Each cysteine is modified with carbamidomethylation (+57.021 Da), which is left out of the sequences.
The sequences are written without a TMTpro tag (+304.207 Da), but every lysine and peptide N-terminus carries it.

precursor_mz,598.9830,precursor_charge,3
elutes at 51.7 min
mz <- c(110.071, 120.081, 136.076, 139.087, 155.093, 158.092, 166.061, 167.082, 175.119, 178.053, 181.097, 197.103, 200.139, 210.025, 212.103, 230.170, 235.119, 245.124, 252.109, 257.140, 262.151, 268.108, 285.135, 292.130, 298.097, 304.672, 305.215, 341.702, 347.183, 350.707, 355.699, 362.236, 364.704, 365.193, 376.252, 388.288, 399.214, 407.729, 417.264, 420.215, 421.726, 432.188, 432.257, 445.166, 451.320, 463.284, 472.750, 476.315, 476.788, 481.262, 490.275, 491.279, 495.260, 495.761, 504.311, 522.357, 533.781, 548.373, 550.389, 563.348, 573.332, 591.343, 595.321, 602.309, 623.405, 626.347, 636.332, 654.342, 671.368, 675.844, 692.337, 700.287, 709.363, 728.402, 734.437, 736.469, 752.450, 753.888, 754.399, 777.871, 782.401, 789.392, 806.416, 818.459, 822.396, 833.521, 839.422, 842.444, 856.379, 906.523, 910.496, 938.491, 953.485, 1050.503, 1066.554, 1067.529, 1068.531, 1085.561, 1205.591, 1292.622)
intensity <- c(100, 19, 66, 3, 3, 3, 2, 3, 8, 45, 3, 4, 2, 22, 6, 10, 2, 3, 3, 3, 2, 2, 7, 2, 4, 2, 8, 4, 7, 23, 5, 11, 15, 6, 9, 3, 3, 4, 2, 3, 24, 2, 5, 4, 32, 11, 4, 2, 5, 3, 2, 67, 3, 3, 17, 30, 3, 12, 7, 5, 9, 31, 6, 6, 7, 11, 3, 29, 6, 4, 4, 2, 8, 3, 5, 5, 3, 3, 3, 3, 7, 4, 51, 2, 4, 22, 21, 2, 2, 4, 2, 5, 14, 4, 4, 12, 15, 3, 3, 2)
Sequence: AQSHNFPNYGLSR, probability 0.90
Chemical formula: C73[13C]7H120N22[15N]2O23; Intensity explained: 47%; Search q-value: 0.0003; From protein: Haloacid dehalogenase-like hydrolase domain-containing protein 3 (Hdhd3, Q9CYW4); Residues: 55-67; Neutral mass: 1793.927 Da
Assignments: imm(H) 110.071, imm(Y) 136.076, y7 806.416, b3 591.343, b5 2+ 421.726, imm(F) 120.081, b2 504.311, y9 13C 1068.531, b4 2+ 364.704, y8 953.485, y9 1067.529, b3-H2O 573.332, b1 376.252, y1 175.119, y6 709.363, whole tag 305.215, y5 595.321, int. PN 212.103, a3 563.348, y4 432.257, b4-H2O 2+ 355.699, y9-NH3 1050.503, y6-NH3 692.337, y7-NH3 789.392, b6 2+ 13C 495.761, int. HN 252.109, b4 728.402, b6 2+ 495.260, y1-NH3 158.092, y2-NH3 245.124, int. PNYG 432.188, y2 262.151, a2 476.315, b5 842.444

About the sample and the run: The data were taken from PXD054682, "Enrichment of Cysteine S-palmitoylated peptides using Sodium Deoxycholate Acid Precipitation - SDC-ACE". The study covers Acyrthosiphon pisum and Mus musculus. The sample: material: tissue membrane protein fraction (pooled TMT mix of six tissues); tmt channels: kidney, heart, brain, liver, brown adipose tissue, white adipose tissue (2 replicates each), tissue mixture; extract: SDC-ACE enriched de-palmitoylated peptides; method: TMTpro labelling, high pH RP fractionation, Orbitrap Exploris 480, HCD; fraction: high pH fraction 05. Protease for the digest: trypsin. Tandem mass spectra were obtained by HCD.